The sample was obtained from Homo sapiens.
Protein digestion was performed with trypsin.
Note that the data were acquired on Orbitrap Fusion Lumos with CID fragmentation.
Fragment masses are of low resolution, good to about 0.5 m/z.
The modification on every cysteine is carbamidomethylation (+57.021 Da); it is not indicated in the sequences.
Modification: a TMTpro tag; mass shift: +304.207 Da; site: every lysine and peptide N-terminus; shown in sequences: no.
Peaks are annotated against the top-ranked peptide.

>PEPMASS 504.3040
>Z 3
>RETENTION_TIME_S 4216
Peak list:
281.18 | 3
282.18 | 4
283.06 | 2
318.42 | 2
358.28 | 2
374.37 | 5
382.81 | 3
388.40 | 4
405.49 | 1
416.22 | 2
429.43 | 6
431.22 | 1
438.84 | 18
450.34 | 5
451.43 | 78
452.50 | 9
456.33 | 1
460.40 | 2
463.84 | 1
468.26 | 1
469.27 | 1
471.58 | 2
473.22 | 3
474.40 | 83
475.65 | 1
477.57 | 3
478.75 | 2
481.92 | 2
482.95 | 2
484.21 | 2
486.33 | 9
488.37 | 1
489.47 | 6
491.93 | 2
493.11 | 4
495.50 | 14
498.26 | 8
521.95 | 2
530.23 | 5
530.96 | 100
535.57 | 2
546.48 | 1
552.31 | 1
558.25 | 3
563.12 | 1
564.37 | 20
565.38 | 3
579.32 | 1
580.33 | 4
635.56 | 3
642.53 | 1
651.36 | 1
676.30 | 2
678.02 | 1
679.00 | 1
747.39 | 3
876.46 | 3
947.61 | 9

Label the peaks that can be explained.
530.96 b7²⁺; 474.40 b6²⁺; 451.43 y1; 564.37 y2; 438.84 b5²⁺; 947.61 b6; 452.50 y1 isotope; 635.56 y3; 382.81 y4²⁺; 565.38 y2 isotope; 876.46 b5; 521.95 b7-H2O²⁺; 318.42 y3²⁺

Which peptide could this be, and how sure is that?
1. EELAEALK (confidence 95%)

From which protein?
DNA replication licensing factor MCM4 (MCM4, P33991), residues 799 to 806.

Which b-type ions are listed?
b5, b6 and b7.